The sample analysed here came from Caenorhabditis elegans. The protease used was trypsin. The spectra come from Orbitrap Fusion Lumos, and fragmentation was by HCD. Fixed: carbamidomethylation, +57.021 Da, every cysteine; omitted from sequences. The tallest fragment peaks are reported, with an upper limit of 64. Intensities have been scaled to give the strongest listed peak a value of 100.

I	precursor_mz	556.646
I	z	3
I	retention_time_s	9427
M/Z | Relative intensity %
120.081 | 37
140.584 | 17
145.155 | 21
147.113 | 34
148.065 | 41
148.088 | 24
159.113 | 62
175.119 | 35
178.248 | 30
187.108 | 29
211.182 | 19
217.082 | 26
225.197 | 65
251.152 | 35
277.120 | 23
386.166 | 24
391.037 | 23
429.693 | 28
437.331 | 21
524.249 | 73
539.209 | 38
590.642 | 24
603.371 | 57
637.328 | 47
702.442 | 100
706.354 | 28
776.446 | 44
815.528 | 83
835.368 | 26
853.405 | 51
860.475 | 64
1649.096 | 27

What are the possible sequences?
HLSDALSELVELTLK
Reliability: high, 99%
Other contenders: -

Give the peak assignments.
147.113 [y(1)] | 217.082 [int SE] | 251.152 [b(2)] | 524.249 [b(5)] | 603.371 [y(5)] | 637.328 [b(6)] | 702.442 [y(6)] | 706.354 [b(7)-H2O] | 815.528 [y(7)] | 853.405 [b(8)]